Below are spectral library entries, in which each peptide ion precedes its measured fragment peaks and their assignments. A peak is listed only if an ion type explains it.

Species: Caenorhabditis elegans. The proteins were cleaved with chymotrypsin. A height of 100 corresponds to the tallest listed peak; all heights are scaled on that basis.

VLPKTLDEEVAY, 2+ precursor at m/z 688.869
136.0759 ... 25 = immonium Y
182.0813 ... 100 = y1
185.1650 ... 73 = a2
213.1600 ... 37 = b2
253.1186 ... 61 = y2
374.1201 ... 9 = int. DEE
440.2877 ... 9 = int. LPKT
459.2091 ... 4 = int. TLDE
473.1888 ... 4 = int. DEEV
539.3566 ... 7 = b5
555.3146 ... 27 = int. PKTLD
634.4304 ... 4 = b6-H2O
652.4404 ... 5 = b6
684.3576 ... 42 = int. PKTLDE
767.4676 ... 7 = b7
896.5099 ... 14 = b8
997.5555 ... 6 = a9
1007.5422 ... 9 = b9-H2O
1025.5522 ... 72 = b9
1124.6202 ... 5 = b10
1164.5773 ... 6 = y10
Conf.: 99%

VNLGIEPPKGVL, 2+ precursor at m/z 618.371
132.1022 ... 7 = y1
171.1129 ... 5 = int. LG
186.1238 ... 6 = a2
197.0920 ... 13 = b2-NH3
200.1391 ... 6 = int. NL-CO
214.1185 ... 50 = b2
226.1547 ... 15 = int. PK
228.1350 ... 6 = int. NL
243.1341 ... 6 = int. IE
270.1819 ... 4 = y3-H2O
285.1562 ... 10 = int. NLG
323.2079 ... 14 = int. PPK
327.2031 ... 5 = b3
367.1978 ... 10 = b4-NH3
380.2297 ... 3 = int. PPKG
384.2241 ... 7 = b4
416.2856 ... 4 = y4
479.2980 ... 11 = b5-H2O
497.3074 ... 5 = b5
513.3406 ... 17 = y5
610.3925 ... 100 = y6
721.4250 ... 25 = y7-H2O
739.4349 ... 3 = y7
909.5411 ... 25 = y9
1022.6263 ... 6 = y10
Conf.: 99%

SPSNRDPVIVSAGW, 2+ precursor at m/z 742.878
157.0973 ... 3 = a2
159.0765 ... 5 = int. SA
159.0918 ... 13 = immonium W
169.0972 ... 4 = int. VS-H2O
185.0924 ... 3 = b2
185.1650 ... 4 = int. VI-CO
187.1078 ... 3 = int. VS
197.1286 ... 3 = int. PV
205.0972 ... 35 = y1
213.1599 ... 4 = int. VI
216.0982 ... 7 = int. SAG
244.1083 ... 8 = y2-H2O
262.1189 ... 59 = y2
315.1669 ... 3 = int. VSAG
333.1563 ... 7 = y3
402.1776 ... 3 = y4-H2O
420.1884 ... 6 = y4
519.2568 ... 2 = y5
533.2894 ... 4 = b10++
542.2697 ... 5 = b5
570.2633 ... 3 = int. PSNRD
639.2866 ... 3 = b6-H2O
640.2699 ... 4 = b6-NH3
657.2960 ... 27 = b6
754.3489 ... 12 = b7
825.4225 ... 46 = a8
835.4061 ... 7 = b8-H2O
853.4176 ... 100 = b8
938.5063 ... 44 = a9
948.4908 ... 5 = b9-H2O
966.5004 ... 80 = b9
1037.5746 ... 38 = a10
1047.5604 ... 3 = b10-H2O
1065.5687 ... 31 = b10
1124.6008 ... 7 = a11
1134.5916 ... 14 = b11-H2O
1152.6002 ... 15 = b11
1195.6428 ... 21 = a12
1223.6395 ... 10 = b12
1252.6646 ... 7 = a13
1280.6600 ... 19 = b13
1300.6661 ... 2 = y12
Conf.: 99%

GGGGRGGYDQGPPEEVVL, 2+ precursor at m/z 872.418
155.0815 ... 9 = int. GP
195.1122 ... 9 = int. PP
227.1023 ... 9 = int. PE
229.1178 ... 6 = int. EV
231.1703 ... 7 = y2
324.1555 ... 18 = int. PPE
356.1454 ... 19 = int. PEE
385.1940 ... 8 = b5
453.1982 ... 29 = b10++
530.2332 ... 6 = b12++
552.2648 ... 8 = int. PPEEV
578.7631 ... 7 = b13++
643.2815 ... 14 = b14++
662.3000 ... 10 = b8
707.8057 ... 20 = b15++
757.3326 ... 7 = b16++
777.3273 ... 61 = b9
782.4344 ... 8 = y7
877.3911 ... 8 = a10
905.3868 ... 47 = b10
934.4150 ... 23 = a11
944.3976 ... 10 = b11-H2O
945.3801 ... 5 = b11-NH3
950.4727 ... 34 = y9-NH3
962.4084 ... 100 = b11
1041.4510 ... 12 = b12-H2O
1059.4637 ... 22 = b12
1285.5502 ... 10 = b14
1386.6058 ... 9 = a15
1414.5940 ... 26 = b15
1485.6768 ... 9 = a16
1513.6639 ... 12 = b16
Conf.: 99%

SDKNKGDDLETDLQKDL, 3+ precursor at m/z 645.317
175.0714 ... 26 = a2
203.0666 ... 19 = b2
229.1186 ... 49 = y2-H2O
247.1291 ... 23 = y2
373.1778 ... 21 = b7++
375.2247 ... 88 = y3
445.2054 ... 23 = b4
485.2725 ... 45 = y4-H2O
503.2840 ... 22 = y4
551.7553 ... 21 = b10++
616.3681 ... 23 = y5
731.3932 ... 32 = y6
745.3487 ... 25 = b7
832.4427 ... 37 = y7
860.3765 ... 100 = b8
943.4723 ... 15 = y8-H2O
945.4670 ... 64 = a9
961.4838 ... 19 = y8
973.4619 ... 52 = b9
1102.5063 ... 18 = b10
1300.5699 ... 27 = b12-H2O
1318.5791 ... 61 = b12
Conf.: 99%

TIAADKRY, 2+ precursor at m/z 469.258
136.0757 ... 2 = immonium Y
182.0812 ... 2 = y1
185.1285 ... 1 = int. IA
187.1443 ... 100 = a2
215.1392 ... 15 = b2
244.1292 ... 4 = int. DK
285.2036 ... 2 = int. KR
286.1763 ... 2 = b3
338.1826 ... 3 = y2
449.2514 ... 3 = y3-NH3
466.2776 ... 62 = y3
564.2780 ... 1 = y4-NH3
581.3048 ... 9 = y4
652.3420 ... 17 = y5
706.3528 ... 4 = y6-NH3
723.3791 ... 73 = y6
836.4648 ... 1 = y7
Conf.: 99%